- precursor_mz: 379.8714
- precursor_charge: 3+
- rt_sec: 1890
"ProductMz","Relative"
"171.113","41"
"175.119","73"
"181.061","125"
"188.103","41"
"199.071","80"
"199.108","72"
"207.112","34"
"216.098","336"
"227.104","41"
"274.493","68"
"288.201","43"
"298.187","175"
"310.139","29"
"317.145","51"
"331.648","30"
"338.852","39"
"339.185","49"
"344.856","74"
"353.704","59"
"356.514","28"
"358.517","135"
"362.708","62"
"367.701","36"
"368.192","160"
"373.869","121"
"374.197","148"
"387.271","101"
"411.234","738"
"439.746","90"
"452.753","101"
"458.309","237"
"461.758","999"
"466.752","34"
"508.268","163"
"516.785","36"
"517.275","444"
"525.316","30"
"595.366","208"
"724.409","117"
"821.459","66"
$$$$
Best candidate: SQTPEHAVIR - 0.99
PTMs: none | Calculated monoisotopic mass: 1136.5938 Da | Error: -1.3 ppm | Matched intensity: 81% | Source protein: Elongator complex protein 2 (elp2, O94533) | Position in protein: 552-561 | Precursor neutral mass: 1136.592 Da | Residues whose order the peaks leave open: S1-Q2
Annotation:
171.113: internal-AV
175.119: y1
188.103: a2
199.071: b2-NH3
199.108: internal-TP
216.098: b2
227.104: internal-PE
274.493: y7(3+)
288.201: y2
298.187: y5(2+)
317.145: b3
331.648: b6-H2O(2+)
353.704: y6-H2O(2+)
362.708: y6(2+)
373.869: p-H2O(3+)
374.197: p-NH3(3+)
387.271: y3
411.234: y7(2+)
452.753: y8-H2O(2+)
458.309: y4
461.758: y8(2+)
516.785: y9-H2O(2+)
517.275: y9-NH3(2+)
595.366: y5
724.409: y6
821.459: y7

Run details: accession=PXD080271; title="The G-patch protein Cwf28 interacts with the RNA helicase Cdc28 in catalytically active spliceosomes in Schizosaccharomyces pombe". The sample material stems from Schizosaccharomyces pombe. Sample conditions: strain: h- cwf28-TAP::KanMX4; genotype: Cwf28 C-terminally TAP-tagged; material: tandem affinity purification eluate from cells; treatment: bait: Cwf28-TAP; medium: YE + 5S, 32 °C; extract: tandem affinity purification, tryptic digest. Proteolytic enzyme: trypsin. Acquired on LTQ Orbitrap Elite with HCD.